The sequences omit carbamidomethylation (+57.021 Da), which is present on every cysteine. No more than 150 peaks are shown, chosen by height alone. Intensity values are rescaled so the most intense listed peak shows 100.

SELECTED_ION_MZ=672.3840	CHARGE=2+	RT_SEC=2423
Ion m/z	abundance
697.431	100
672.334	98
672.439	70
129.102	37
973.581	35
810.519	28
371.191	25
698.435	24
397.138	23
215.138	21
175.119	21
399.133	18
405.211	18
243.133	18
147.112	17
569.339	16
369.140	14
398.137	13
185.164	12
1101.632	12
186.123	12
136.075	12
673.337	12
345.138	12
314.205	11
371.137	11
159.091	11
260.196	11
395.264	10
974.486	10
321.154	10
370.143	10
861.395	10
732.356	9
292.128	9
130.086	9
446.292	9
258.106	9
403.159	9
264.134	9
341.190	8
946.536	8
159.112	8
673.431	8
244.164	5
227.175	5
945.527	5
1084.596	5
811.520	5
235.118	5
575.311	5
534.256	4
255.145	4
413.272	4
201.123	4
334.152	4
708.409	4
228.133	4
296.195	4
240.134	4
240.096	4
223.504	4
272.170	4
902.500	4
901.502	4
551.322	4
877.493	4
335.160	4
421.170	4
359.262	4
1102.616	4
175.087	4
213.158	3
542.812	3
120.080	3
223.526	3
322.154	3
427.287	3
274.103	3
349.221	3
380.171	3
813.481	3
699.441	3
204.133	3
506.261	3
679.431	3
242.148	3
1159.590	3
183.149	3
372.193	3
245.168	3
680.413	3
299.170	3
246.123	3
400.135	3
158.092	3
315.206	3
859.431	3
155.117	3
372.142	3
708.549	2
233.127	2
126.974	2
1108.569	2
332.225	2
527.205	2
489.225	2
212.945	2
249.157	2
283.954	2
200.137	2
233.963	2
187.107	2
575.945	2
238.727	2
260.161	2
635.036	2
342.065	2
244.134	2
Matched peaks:
- y6, 697.431
- y1-H2O, 129.102
- y8, 973.581
- y7, 810.519
- b3, 371.191
- y6 iso1, 698.435
- a2, 215.138
- QYL internal, 405.211
- b2, 243.133
- y1, 147.112
- y9, 1101.632
- Y immonium, 136.075
- y2, 260.196
- y1-NH3, 130.086
- EQY-H2O internal, 403.159
- PSR internal, 341.190
- y7 iso1, 811.520
- b4, 534.256
- y9++, 551.322
- EQY internal, 421.170
- y9-NH3++, 542.812
- y6++, 349.221
- y6 iso2, 699.441
- a4, 506.261
- y6-H2O, 679.431
- b3 iso1, 372.193
- y6-NH3, 680.413
- b2 iso1, 244.134
Possible identities:
  LEQYLPSRPLK (99%)
Formula: C62H102N16O17; Theoretical neutral mass: 1342.7609 Da; Precursor error: -5.5 ppm; Intensity explained: 38%; Cleavages seen: 6 of 10; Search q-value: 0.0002; From protein: Choline/ethanolamine kinase (Chkb, O55229); Position in protein: 144-154; Neutral mass: 1342.753 Da
Probably mixed in: SVGKIEHSFWR [z=2] - y1 175.119, b2 187.107, y5 732.356, y6 861.395, y7 974.486, y9 1159.590

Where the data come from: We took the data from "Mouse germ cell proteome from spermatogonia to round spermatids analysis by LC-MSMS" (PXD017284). The sample was prepared from Mus musculus. Sample conditions: material: male germ cells; fraction: fraction 5. Digested with trypsin. Note that the data were acquired on Q Exactive HF with HCD fragmentation.